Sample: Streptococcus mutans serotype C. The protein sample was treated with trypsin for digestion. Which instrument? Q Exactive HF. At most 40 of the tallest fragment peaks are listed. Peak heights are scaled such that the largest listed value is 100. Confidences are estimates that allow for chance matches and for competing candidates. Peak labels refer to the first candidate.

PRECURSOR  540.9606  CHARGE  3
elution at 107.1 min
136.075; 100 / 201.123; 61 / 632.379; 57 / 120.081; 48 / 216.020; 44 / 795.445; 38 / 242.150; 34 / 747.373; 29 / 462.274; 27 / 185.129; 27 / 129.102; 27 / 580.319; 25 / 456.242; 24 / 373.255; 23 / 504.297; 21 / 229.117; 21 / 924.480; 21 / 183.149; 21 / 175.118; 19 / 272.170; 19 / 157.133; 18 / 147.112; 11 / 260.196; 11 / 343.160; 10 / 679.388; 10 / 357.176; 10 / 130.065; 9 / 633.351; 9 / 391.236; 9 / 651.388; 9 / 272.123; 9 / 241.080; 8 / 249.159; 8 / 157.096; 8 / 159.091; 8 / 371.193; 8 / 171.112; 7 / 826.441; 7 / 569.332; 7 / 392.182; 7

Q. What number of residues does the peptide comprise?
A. It has 15 residues.

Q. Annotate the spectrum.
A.
  136.075 imm(Y)
  201.123 internal-DL-CO
  632.379 y6
  795.445 y7
  242.150 b3
  462.274 y4
  185.129 b2
  129.102 y1-H2O
  456.242 b5
  229.117 internal-DL
  924.480 y8
  157.133 a2
  147.112 y1
  260.196 y2
  343.160 internal-AGVD
  679.388 b7-H2O
  357.176 internal-DLQ
  391.236 y3
  272.123 internal-GVD
  157.096 internal-GV
  371.193 internal-LQE
  171.112 internal-GL
  826.441 b8
  569.332 b6

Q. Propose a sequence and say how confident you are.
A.
1. IAGVDLQEYGLAMLK - 0.99